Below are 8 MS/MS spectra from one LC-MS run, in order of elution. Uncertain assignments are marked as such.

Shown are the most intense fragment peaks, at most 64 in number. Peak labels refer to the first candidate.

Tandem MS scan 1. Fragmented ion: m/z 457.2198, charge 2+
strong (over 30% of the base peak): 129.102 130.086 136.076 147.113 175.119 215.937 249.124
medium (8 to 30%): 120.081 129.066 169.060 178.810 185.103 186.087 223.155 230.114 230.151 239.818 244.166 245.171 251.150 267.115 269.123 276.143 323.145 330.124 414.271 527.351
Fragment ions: no assignments
Suggested sequence: unassigned

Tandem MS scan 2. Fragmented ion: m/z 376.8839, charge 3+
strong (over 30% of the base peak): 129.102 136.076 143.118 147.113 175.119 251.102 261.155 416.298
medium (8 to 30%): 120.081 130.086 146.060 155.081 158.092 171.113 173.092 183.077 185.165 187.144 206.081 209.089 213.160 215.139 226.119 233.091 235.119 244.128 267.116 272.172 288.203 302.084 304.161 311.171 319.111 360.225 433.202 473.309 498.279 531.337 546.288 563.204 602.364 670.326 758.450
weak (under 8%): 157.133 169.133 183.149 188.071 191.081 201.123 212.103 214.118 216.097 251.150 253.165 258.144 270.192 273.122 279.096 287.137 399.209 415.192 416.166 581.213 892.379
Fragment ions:
147.11 y1
416.30 y3
602.36 y5
758.45 y7
171.11 b2
129.10 y1-H2O
130.09 y1-NH3
143.12 a2
Suggested sequence: AVEAGVADLRK (65%)

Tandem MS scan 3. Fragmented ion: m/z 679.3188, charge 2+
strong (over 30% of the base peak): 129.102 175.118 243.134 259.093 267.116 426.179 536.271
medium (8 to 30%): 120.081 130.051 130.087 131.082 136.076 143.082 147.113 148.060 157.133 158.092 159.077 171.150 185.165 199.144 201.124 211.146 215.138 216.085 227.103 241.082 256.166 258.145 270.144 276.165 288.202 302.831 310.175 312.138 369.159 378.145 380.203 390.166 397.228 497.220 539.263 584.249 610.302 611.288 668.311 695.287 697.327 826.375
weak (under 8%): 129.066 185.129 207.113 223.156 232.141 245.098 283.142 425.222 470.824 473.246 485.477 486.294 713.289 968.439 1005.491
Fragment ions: no assignments
Suggested sequence: not identified

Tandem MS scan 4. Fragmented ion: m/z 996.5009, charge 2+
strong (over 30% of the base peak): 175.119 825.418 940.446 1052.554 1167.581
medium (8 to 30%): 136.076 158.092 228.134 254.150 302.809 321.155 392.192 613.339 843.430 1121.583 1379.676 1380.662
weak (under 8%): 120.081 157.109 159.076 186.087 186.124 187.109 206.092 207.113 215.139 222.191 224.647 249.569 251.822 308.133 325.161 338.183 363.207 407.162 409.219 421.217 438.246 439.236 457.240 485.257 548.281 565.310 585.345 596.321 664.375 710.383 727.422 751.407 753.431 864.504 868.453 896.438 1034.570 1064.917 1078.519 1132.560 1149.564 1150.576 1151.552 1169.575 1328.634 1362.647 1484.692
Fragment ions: no assignments
Suggested sequence: no reliable match

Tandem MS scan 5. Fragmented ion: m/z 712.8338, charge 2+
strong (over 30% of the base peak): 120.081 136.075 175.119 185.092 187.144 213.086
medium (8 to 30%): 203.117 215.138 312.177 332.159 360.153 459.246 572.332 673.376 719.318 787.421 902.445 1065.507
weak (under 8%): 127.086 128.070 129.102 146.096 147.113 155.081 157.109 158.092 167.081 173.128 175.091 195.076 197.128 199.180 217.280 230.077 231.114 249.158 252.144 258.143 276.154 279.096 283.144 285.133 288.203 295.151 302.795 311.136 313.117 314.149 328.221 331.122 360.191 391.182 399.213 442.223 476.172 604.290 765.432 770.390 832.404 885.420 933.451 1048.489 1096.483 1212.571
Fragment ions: no assignments
Suggested sequence: unidentified

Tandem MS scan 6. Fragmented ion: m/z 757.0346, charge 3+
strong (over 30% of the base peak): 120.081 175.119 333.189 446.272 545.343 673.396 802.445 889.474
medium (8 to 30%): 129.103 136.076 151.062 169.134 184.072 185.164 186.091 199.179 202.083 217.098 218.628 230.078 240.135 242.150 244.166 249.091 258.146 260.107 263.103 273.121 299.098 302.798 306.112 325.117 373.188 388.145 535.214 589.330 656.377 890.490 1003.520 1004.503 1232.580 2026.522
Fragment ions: no assignments
Suggested sequence: none found

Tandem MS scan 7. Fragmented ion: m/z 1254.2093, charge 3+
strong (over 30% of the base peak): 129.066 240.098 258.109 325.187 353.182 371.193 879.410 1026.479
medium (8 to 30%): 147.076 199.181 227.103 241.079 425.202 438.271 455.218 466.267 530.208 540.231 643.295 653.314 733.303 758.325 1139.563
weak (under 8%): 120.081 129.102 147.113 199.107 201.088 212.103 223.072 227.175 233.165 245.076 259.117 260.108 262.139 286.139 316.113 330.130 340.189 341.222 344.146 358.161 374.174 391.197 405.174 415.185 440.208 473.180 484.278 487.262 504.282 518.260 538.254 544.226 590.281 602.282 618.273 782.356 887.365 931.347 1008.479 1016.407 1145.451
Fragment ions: no assignments
Suggested sequence: none found

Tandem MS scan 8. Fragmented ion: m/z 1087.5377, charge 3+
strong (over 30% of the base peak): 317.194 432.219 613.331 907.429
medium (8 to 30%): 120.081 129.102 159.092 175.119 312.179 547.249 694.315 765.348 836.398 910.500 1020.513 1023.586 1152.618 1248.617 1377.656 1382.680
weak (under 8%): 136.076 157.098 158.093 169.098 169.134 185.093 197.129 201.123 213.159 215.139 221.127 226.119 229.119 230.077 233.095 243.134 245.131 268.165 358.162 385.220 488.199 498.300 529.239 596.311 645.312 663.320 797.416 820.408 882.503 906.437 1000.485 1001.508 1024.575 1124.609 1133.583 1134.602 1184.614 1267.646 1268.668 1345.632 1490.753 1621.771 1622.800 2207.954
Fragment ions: no assignments
Suggested sequence: unknown
Several fragments fit a peptide of similar m/z: RVEIDPSLLEDDKEMLEDLIAAAFNDAAR, charge 3, m/z 1087.21; its peaks: y1 175.12, y3 317.19, b3 385.22, y4 432.22, b4 498.30, b5 613.33, b7 797.42, y9 906.44, b8 910.50, b9 1023.59, b10 1152.62, b11 1267.65, b12 1382.68

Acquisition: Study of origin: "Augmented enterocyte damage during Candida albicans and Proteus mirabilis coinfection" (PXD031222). Organisms in this study: Candida albicans and Proteus mirabilis HI4320. Sample conditions: strain: HI4320; medium: KBM cell culture medium; treatment: none (unconditioned medium); time: 5 h. The proteins had been digested by trypsin. Mass spectrometer: Q Exactive HF.